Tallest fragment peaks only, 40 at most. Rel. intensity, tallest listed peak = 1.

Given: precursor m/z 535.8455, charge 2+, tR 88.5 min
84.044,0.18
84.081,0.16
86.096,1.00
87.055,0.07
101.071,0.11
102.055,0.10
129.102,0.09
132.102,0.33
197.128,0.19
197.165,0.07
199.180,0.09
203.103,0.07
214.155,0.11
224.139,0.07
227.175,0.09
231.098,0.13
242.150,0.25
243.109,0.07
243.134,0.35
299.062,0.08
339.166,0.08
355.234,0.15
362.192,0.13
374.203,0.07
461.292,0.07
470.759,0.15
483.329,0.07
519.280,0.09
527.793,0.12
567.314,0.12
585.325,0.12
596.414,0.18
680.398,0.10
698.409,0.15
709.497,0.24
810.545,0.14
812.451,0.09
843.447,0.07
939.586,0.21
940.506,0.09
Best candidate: KILQIITEL (firm, 99%)
Elemental formula: C50H91N11O14; Bond coverage: 5 of 8; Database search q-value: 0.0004; Species: Homo sapiens; Observed mass: 1069.676 Da
Ion assignments: 84.044 immonium E-18; 84.081 immonium K-17; 86.096 immonium L/I; 101.071 immonium Q; 102.055 immonium E; 132.102 y1; 199.180 int IL-28; 203.103 int TE-28; 214.155 int LQ-28; 227.175 int IL; 231.098 int TE; 242.150 int LQ; 243.134 y2-18; 355.234 int ILQ; 362.192 y3; 461.292 b8-18^2; 483.329 b4; 596.414 b5; 698.409 y6-18; 709.497 b6; 810.545 b7; 939.586 b8

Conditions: The sample was taken from Homo sapiens. Conditions of this sample: run type: fraction series; strain: SK-N-MC expressing HLA-A*02:01; material: cells; health: Ewing sarcoma; treatment: interferon gamma; dose: 100 IU/mL; time: 24 h; extract: HLA class I peptides (bb7.2 immunoprecipitation); fraction: 6. The analysis was done without digesting the sample with a protease. Recorded with HCD fragmentation (instrument: Orbitrap Fusion).